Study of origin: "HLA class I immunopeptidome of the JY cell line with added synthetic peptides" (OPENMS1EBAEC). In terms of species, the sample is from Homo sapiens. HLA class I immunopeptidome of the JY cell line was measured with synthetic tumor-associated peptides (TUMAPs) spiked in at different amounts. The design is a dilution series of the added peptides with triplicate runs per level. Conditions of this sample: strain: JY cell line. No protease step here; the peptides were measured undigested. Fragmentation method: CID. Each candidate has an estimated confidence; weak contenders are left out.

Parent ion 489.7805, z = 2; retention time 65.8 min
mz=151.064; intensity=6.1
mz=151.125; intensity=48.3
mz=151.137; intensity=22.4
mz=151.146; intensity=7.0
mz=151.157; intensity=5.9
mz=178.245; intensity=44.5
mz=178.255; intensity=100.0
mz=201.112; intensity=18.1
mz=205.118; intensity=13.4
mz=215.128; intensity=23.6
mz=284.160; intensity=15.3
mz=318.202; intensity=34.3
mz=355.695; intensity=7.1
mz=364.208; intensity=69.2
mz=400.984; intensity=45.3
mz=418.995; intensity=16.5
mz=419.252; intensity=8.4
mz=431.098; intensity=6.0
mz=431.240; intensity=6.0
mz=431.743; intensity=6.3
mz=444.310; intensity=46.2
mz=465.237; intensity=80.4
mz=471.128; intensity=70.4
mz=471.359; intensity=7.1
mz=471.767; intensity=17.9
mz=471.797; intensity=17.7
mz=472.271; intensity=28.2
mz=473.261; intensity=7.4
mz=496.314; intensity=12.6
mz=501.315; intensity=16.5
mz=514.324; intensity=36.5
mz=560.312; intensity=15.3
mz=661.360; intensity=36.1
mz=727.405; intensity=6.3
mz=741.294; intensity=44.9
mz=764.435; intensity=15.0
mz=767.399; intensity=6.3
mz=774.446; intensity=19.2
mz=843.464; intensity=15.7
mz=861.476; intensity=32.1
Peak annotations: y2 +SV at 205.118, y3 +I at 318.202, y4 +M(+15.99) at 465.237, b5 at 514.324, b6 +M(+15.99) at 661.360, b7 +I at 774.446, b8 +S at 861.476, b5-H2O at 496.314, b8-H2O at 843.464
Proposed peptides:
1. VLTTVM(+15.99)ISV (80%)